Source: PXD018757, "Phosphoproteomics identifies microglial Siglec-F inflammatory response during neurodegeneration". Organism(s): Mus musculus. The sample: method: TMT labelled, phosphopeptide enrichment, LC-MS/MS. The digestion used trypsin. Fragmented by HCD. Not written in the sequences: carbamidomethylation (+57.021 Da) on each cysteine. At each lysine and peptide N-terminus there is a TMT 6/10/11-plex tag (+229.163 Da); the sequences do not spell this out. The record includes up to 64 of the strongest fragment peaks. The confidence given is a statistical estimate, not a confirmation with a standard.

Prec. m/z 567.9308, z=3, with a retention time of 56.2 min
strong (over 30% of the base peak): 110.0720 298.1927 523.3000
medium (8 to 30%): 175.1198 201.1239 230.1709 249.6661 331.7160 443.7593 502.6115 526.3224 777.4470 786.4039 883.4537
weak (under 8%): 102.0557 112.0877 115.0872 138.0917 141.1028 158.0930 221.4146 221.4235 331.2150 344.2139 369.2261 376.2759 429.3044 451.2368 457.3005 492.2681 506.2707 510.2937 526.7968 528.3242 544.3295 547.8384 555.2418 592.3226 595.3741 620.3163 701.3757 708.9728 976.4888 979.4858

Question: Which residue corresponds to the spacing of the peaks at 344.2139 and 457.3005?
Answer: The match is leucine or isoleucine (L/I): gap 113.0866, residue mass 113.0841.

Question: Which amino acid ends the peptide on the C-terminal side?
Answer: Arginine [R].

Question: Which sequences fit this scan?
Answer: GGLS[+79.9663]PPGHS[+79.9663]PGPPR
Assignment confidence: secure, 99%

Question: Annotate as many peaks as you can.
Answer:
ion	m/z
immonium H	110.07
immonium R-NH3	112.09
y1-NH3	158.09
y1	175.12
tag ion	230.17
b2	344.21
y3	369.23
a3	429.30
b3	457.30
y5-NH3	506.27
y5	523.30
b4-H3PO4	526.32
y6-H3PO4	592.32
b7-H3PO4	777.45
y8-H3PO4	786.40
y9-H3PO4	883.45

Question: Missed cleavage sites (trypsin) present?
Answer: Zero.

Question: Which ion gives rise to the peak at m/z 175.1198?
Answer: The ion observed at m/z 175.1198 is y1. It represents the last residue (R), charge 1+.

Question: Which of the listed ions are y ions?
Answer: y1, y3 and y5.

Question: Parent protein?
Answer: Potassium/sodium hyperpolarization-activated cyclic nucleotide-gated channel 4 (Hcn4, O70507), residues 1023 to 1036.